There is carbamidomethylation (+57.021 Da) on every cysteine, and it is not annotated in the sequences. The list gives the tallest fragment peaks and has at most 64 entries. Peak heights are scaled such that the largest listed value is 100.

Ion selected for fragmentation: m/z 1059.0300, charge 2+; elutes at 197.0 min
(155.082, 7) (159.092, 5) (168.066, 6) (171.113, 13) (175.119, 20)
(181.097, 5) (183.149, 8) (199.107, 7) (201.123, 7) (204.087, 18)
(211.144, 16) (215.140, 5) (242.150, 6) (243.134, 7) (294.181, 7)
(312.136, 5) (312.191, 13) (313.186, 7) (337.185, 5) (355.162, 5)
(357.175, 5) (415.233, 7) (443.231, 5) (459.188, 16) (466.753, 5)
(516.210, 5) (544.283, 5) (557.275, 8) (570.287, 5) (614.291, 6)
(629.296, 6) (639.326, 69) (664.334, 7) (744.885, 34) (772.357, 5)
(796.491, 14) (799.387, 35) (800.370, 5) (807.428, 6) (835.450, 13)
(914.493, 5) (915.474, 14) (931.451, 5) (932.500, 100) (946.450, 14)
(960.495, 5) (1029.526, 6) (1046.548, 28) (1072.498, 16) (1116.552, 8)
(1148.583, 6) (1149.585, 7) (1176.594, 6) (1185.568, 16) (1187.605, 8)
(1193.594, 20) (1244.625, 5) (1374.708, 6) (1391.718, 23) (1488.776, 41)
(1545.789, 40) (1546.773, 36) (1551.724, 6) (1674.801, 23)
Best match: LPTMEGPPTFNPPVPYFGR
ID confidence: very high, 99%
PTMs: none | Formula: C100H145N23O26S | Calculated monoisotopic mass: 2116.0452 Da | Precursor error: +0.1 ppm | Backbone bonds with an ion: 12 of 18 | Neutral mass: 2116.045 Da
Interpreted peaks: 175.12 y1, 639.33 y5, 835.45 y7, 932.50 y8, 1046.55 y9, 1193.59 y10, 1391.72 y12, 1488.78 y13, 744.89 y13++, 1545.79 y14, 211.14 b2, 312.19 b3, 443.23 b4, 629.30 b6, 1185.57 b11, 915.47 y8-NH3, 1029.53 y9-NH3, 1176.59 y10-NH3, 294.18 b3-H2O, 183.15 a2, 155.08 internal-GP, 171.11 internal-PT-CO, 181.10 internal-PT-H2O, 199.11 internal-PT, 459.19 internal-PTME, 516.21 internal-PTMEG, 557.28 internal-PPTFN

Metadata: Derived from Homo sapiens. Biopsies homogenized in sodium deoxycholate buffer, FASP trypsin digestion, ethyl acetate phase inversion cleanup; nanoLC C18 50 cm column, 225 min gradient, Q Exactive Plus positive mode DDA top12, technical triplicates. Experimental condition: material: colon mucosa biopsy (sigmoid); clinical group: ulcerative colitis (non-inflamed tissue); method: nanoLC C18, Q Exactive Plus, positive DDA, label-free. MS2 fragmentation method: HCD.